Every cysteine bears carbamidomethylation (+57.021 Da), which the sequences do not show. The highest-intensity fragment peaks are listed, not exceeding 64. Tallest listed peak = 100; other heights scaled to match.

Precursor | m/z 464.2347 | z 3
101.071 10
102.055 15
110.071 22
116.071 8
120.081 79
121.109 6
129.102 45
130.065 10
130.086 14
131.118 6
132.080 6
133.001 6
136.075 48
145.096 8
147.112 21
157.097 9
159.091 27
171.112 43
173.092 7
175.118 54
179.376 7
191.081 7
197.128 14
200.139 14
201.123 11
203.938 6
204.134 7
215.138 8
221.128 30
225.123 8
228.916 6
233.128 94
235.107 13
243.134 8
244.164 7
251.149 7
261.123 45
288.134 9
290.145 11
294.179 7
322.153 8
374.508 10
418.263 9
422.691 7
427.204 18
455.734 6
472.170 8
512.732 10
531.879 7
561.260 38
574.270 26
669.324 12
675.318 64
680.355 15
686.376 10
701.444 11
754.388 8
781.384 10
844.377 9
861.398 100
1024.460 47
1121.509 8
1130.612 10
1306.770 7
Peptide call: LGVPYWTFHDR - 99%
Theoretical neutral mass: 1389.6830 Da
Mass error: -0.5 ppm
Explained intensity: 69%
Backbone bonds with an ion: 9 of 10
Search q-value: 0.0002
Order taken from the database: L1-G2
Labelled peaks: imm H (110.071) | imm F (120.081) | int. GV-CO (129.102) | imm Y (136.075) | int. GV (157.097) | imm W (159.091) | b2 (171.112) | y1 (175.118) | int. VP (197.128) | int. PY-CO (233.128) | int. PY (261.123) | int. WT (288.134) | y2 (290.145) | y8+++ (374.508) | y6-NH3++ (422.691) | y3 (427.204) | y7++ (512.732) | y8++ (561.260) | y4 (574.270) | y5 (675.318) | y6-NH3 (844.377) | y6 (861.398) | y7 (1024.460) | y8 (1121.509)

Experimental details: The sample derives from Actinia fragacea. Proteolytic enzyme: trypsin. The instrument was Q Exactive HF.